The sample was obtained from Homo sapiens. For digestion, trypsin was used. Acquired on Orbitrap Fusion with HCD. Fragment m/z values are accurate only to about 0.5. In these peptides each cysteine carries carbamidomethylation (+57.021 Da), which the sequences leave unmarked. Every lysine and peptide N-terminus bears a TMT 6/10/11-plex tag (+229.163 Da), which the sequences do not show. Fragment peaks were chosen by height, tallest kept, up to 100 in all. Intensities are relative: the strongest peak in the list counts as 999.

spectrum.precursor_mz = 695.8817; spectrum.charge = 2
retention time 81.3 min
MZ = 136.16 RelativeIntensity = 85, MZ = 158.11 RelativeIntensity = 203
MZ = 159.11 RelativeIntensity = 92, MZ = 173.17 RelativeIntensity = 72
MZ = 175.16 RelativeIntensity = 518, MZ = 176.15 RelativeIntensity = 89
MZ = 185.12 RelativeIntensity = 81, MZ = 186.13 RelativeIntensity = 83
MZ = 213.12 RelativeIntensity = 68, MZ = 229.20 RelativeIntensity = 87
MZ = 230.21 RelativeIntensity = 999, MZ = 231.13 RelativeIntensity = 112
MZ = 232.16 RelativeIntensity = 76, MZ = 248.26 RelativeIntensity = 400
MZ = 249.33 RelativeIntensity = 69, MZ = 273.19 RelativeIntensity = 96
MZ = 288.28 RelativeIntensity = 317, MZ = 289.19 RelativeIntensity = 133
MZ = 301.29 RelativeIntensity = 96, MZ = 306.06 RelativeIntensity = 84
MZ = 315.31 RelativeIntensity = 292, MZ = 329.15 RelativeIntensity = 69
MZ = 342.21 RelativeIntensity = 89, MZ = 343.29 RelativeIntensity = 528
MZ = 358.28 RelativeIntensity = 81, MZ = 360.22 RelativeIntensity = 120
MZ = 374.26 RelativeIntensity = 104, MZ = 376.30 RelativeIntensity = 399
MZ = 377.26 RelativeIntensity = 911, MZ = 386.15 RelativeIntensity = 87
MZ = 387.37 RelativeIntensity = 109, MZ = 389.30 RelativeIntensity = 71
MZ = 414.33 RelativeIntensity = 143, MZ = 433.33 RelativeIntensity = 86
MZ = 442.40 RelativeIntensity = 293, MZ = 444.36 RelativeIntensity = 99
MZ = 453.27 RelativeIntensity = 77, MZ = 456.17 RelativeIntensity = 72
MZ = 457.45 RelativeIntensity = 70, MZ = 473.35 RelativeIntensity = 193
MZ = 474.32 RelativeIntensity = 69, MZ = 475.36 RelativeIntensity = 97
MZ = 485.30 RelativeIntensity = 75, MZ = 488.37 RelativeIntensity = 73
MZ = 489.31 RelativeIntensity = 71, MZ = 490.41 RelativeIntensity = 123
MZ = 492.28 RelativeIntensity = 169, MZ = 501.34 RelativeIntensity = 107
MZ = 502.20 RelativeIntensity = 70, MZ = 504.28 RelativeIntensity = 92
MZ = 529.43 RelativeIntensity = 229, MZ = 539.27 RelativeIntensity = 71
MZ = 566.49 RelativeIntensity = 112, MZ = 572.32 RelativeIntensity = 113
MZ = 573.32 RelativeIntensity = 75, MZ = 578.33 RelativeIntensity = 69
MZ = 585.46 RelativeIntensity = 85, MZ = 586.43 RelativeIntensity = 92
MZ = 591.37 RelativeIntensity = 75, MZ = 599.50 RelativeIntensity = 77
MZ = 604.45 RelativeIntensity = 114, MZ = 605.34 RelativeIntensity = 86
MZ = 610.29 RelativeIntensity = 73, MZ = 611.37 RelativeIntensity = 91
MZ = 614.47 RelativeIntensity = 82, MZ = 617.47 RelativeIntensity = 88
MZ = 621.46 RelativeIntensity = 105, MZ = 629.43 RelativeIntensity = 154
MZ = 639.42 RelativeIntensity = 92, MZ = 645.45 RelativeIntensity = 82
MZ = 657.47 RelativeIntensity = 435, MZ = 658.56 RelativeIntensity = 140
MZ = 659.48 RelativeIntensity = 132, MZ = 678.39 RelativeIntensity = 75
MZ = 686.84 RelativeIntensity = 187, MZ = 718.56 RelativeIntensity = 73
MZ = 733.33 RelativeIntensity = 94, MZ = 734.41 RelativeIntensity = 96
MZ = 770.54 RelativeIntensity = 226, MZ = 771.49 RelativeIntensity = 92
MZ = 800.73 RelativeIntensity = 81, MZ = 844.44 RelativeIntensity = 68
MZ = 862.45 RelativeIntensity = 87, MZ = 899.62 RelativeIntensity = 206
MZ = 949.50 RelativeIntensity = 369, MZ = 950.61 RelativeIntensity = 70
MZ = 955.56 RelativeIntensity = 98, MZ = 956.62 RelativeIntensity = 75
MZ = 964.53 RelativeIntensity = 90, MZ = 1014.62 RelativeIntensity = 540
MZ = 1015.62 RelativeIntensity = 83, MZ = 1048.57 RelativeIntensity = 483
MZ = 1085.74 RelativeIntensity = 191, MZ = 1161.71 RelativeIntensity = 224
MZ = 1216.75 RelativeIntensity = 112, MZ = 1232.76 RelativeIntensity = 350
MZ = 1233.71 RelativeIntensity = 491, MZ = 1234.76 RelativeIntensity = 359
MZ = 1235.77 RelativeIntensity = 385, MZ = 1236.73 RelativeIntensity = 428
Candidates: {"LVSQIEDAMR": "99%"}
Modifications: only the fixed ones; Intensity explained: 45%; Protein match: Mediator of RNA polymerase II transcription subunit 15 (MED15, Q96RN5); Protein positions: 19-28; Residues the ladder does not order: none
Identified fragments:
158.11,y1-NH3
175.16,y1
288.28,y2-H2O
315.31,a1
343.29,b1
360.22,y3-NH3
377.26,y3
414.33,a2
442.40,b2
492.28,y4
501.34,a3
529.43,b3
621.46,y5
629.43,a4
639.42,b4-H2O
657.47,b4
658.56,b4 iso1
686.84,prec-H2O 2+
734.41,y6
770.54,b5
771.49,b5 iso1
844.44,y7-H2O
862.45,y7
899.62,b6
949.50,y8
950.61,y8 iso1
1014.62,b7
1015.62,b7 iso1
1048.57,y9
1085.74,b8
1216.75,b9